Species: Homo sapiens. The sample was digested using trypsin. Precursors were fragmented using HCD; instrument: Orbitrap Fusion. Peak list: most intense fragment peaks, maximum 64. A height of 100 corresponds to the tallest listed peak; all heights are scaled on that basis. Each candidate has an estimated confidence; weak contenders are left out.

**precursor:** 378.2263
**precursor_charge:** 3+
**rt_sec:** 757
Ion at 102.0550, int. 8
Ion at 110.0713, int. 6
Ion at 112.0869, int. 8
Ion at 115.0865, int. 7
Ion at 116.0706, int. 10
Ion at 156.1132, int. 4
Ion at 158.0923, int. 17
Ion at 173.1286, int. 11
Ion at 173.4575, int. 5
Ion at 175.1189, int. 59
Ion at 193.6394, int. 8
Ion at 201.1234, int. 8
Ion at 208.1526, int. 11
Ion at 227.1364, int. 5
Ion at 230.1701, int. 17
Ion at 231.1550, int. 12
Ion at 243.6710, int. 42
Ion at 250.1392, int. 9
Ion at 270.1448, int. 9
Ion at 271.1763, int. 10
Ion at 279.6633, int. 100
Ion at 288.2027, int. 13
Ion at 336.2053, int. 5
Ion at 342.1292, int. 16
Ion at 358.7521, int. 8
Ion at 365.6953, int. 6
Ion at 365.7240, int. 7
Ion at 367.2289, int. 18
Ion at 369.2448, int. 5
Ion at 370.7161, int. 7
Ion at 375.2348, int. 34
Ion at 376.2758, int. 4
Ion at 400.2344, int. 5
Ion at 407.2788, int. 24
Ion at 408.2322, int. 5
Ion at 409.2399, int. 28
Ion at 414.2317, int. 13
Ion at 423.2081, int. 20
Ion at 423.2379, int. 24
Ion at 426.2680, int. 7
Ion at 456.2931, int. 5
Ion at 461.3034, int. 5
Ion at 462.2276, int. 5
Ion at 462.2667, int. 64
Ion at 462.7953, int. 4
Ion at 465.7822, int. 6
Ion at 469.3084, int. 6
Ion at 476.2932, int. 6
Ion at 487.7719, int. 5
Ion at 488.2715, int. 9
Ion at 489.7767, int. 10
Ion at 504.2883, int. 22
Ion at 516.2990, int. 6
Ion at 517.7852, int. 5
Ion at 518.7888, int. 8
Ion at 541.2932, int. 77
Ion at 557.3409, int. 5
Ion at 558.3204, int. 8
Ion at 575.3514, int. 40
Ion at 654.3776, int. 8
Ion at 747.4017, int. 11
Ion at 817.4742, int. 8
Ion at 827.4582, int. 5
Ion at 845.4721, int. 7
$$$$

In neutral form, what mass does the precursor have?
1131.657 Da. Working: subtract the proton mass 1.00728 from the m/z, then multiply by 3.

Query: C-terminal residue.
It is arginine (R).

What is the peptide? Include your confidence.
(+229.16)-RGDLSSIR (confident)

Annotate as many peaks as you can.
112.09 → immonium R-17
158.09 → y1-17
173.13 → int(LS-28)
175.12 → y1
193.64 → b1(2+)
201.12 → int(LS)
230.17 → cleaved tag
271.18 → y2-17
279.66 → b3(2+)
288.20 → y2
336.21 → b4(2+)
370.72 → b5-18(2+)
375.23 → y3
414.23 → b6-18(2+)
423.24 → b6(2+)
426.27 → b2-17
462.27 → y4
541.29 → b3-17
557.34 → y5-18
558.32 → b3
575.35 → y5
654.38 → b4-17
747.40 → y7
817.47 → a6
827.46 → b6-18
845.47 → b6